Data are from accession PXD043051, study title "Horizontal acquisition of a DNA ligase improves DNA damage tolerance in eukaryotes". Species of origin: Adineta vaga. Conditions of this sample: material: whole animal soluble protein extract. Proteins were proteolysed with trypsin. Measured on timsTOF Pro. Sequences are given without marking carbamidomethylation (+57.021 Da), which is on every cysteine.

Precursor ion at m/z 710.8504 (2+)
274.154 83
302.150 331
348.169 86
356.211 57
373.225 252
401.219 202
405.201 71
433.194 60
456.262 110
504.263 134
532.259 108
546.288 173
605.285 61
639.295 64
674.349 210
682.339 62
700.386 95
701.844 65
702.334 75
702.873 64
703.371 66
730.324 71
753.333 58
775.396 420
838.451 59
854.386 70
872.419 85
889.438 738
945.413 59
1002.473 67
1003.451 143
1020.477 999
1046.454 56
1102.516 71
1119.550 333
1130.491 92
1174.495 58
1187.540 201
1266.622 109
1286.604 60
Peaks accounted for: 546.288 [y4] | 674.349 [y5] | 775.396 [y6] | 889.438 [y7] | 1020.477 [y8] | 1119.550 [y9] | 1266.622 [y10] | 682.339 [y11^2+] | 302.150 [b3] | 401.219 [b4] | 532.259 [b5] | 872.419 [y7-NH3] | 1002.473 [y8-H2O] | 1003.451 [y8-NH3] | 1102.516 [y9-NH3] | 730.324 [b7-NH3] | 274.154 [a3] | 373.225 [a4] | 504.263 [a5] | 701.844 [precursor-H2O^2+] | 702.334 [precursor-NH3^2+]
Likeliest peptide: GPFVMNTQEEIR, confident, 99%
PTMs: none | Mass error: +3.2 ppm | Matched intensity: 77% | Bond coverage: 8 of 11 | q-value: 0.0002 | Neutral mass: 1419.686 Da | Order taken from the database: E9-R12